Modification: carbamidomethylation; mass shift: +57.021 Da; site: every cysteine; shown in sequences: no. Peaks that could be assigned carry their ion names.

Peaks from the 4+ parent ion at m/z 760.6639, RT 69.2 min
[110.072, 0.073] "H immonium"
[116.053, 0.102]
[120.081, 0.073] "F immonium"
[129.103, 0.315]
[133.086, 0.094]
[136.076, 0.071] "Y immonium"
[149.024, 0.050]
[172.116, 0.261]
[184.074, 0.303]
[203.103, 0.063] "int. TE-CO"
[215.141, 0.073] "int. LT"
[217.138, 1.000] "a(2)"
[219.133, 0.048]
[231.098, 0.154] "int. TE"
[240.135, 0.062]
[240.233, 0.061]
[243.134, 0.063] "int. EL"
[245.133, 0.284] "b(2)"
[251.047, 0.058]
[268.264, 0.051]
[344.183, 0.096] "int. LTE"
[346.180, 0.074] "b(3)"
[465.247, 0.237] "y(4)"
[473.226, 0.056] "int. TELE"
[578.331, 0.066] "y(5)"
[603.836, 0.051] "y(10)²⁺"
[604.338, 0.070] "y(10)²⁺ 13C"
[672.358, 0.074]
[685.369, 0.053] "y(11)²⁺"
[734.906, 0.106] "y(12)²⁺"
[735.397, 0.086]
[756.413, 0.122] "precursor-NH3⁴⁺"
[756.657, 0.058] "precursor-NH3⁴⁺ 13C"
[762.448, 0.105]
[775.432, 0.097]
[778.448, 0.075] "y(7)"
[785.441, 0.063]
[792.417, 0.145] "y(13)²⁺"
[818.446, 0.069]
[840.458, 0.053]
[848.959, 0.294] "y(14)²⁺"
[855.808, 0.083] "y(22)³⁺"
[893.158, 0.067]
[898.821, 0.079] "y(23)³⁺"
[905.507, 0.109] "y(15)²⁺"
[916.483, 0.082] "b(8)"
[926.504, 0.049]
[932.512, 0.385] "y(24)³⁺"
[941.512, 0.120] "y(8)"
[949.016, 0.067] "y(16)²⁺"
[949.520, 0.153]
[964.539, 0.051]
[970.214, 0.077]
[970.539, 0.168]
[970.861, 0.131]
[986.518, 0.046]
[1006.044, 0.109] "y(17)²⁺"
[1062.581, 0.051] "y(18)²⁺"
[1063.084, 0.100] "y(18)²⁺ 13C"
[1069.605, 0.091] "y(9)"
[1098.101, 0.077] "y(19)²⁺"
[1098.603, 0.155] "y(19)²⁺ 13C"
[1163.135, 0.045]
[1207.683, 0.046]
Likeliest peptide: MLTELEKALNSIIDVYHKYSLIKGNF, 99%
Modified residues: none | Monoisotopic mass: 3038.6151 Da | Share of listed intensity explained: 64% | Order not fixed by the main ion series: M1-L2, L5-K7, S20-L21, K23-F26

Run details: Material from Homo sapiens was analysed. Fragmentation: HCD.